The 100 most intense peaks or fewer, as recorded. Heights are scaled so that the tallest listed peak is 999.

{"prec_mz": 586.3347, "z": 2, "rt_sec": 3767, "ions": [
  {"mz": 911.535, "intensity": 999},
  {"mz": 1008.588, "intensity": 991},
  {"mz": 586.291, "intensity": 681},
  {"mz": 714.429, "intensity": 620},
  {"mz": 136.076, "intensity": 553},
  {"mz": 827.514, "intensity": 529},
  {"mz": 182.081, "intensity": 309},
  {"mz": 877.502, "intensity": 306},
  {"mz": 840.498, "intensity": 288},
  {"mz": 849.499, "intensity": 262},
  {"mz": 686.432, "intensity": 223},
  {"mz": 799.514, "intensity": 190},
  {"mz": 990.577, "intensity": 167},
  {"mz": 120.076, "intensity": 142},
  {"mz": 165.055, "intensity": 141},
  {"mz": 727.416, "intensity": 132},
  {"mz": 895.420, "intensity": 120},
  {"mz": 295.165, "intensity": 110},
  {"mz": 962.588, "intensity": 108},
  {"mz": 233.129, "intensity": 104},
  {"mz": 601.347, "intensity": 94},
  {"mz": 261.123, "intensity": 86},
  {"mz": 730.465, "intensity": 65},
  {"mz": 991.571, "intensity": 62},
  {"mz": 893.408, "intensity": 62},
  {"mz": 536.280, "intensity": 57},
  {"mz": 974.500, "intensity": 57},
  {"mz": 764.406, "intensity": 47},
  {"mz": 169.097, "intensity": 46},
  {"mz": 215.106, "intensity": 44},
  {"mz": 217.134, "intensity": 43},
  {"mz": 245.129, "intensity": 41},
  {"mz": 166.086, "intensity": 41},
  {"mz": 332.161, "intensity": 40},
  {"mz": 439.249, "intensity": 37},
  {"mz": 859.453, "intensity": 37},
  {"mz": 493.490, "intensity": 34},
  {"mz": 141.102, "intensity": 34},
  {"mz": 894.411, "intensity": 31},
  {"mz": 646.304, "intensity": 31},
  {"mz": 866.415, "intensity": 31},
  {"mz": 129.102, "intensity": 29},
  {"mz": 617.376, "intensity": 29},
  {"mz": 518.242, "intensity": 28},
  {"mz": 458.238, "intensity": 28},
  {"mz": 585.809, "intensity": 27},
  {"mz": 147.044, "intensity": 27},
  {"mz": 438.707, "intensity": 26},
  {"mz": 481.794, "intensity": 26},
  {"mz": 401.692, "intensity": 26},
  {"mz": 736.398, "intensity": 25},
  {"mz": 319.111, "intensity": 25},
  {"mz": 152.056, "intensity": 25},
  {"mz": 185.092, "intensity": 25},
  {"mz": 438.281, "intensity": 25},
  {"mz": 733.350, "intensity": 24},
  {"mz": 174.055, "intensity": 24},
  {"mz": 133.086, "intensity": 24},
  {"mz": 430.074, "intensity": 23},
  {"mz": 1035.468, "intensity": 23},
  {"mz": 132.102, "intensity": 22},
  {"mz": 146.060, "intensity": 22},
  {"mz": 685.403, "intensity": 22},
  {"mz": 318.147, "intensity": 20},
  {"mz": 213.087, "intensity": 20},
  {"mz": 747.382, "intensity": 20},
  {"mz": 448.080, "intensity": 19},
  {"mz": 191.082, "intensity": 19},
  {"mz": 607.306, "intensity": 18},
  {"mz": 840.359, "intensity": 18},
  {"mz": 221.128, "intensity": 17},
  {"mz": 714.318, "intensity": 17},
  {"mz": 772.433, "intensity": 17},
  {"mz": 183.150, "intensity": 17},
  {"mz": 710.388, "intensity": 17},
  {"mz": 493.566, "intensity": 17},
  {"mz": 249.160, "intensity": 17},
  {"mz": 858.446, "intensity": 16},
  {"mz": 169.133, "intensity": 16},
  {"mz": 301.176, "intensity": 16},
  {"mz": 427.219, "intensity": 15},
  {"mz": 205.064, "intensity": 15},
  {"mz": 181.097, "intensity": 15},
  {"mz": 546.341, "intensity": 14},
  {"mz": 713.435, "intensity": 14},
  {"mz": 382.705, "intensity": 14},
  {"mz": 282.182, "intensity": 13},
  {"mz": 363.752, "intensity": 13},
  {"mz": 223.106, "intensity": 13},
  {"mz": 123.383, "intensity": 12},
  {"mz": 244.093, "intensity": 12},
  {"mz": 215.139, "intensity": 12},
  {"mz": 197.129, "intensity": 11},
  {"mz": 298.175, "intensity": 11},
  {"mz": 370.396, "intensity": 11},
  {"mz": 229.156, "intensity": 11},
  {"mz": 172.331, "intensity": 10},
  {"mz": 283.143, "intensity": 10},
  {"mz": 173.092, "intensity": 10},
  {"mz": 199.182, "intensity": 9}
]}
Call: YPAIRYLLY [very high]
Precursor error: +9.5 ppm; Bonds covered: 8 of 8; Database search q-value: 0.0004; Taxon: Homo sapiens; Residues whose order the peaks leave open: none
Peak annotations:
| m/z | ion |
|---|---|
| 136.08 | immonium Y |
| 141.10 | int PA-CO |
| 169.10 | int PA |
| 182.08 | y_1+ |
| 233.13 | a_2+ |
| 261.12 | b_2+ |
| 282.18 | int PAI |
| 295.17 | y_2+ |
| 301.18 | b_5++ |
| 332.16 | b_3+ |
| 382.71 | b_6++ |
| 438.28 | int PAIR |
| 439.25 | b_7++ |
| 546.34 | int IRYL |
| 601.35 | b_5+ |
| 710.39 | y_5-NH3+ |
| 714.43 | int PAIRYL |
| 727.42 | y_5+ |
| 747.38 | b_6-NH3+ |
| 764.41 | b_6+ |
| 840.50 | y_6+ |
| 911.54 | y_7+ |
| 962.59 | a_8+ |
| 990.58 | b_8+ |
| 1008.59 | y_8+ |

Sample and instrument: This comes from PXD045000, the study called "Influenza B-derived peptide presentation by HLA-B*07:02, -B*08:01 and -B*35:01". The origin of the sample is Homo sapiens. Was there a digestion step? No, the peptides were measured without protease treatment. Data acquired on Q Exactive.